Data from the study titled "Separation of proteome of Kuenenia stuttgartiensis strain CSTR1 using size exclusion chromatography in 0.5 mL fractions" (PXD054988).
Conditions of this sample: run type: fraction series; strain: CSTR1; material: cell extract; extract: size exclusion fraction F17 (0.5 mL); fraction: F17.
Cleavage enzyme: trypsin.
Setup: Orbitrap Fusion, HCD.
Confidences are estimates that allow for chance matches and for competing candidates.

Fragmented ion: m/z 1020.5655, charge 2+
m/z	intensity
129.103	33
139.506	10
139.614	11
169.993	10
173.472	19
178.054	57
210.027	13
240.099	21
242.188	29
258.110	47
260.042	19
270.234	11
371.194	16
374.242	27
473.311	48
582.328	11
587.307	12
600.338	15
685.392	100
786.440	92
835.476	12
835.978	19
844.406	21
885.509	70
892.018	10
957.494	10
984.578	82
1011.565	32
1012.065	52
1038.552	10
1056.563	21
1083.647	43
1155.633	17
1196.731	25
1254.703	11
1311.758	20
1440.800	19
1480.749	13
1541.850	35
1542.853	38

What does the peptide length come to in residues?
The peptide has 19 residues.

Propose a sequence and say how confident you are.
#1 EQLKTEDLVVVTPDVGGIK [0.99]

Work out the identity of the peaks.
129.103 (y1-H2O), 240.099 (b2-H2O), 242.188 (y2-H2O), 258.110 (b2), 371.194 (b3), 374.242 (y4), 473.311 (y5), 582.328 (b5-H2O), 600.338 (b5), 685.392 (y7), 786.440 (y8), 835.476 (y16 2+), 835.978 (y16 2+ isotope), 844.406 (b7), 885.509 (y9), 892.018 (y17 2+), 957.494 (b8), 984.578 (y10), 1011.565 (parent-H2O 2+), 1012.065 (parent-NH3 2+), 1038.552 (b9-H2O), 1056.563 (b9), 1083.647 (y11), 1155.633 (b10), 1196.731 (y12), 1254.703 (b11), 1311.758 (y13), 1440.800 (y14), 1541.850 (y15), 1542.853 (y15 isotope)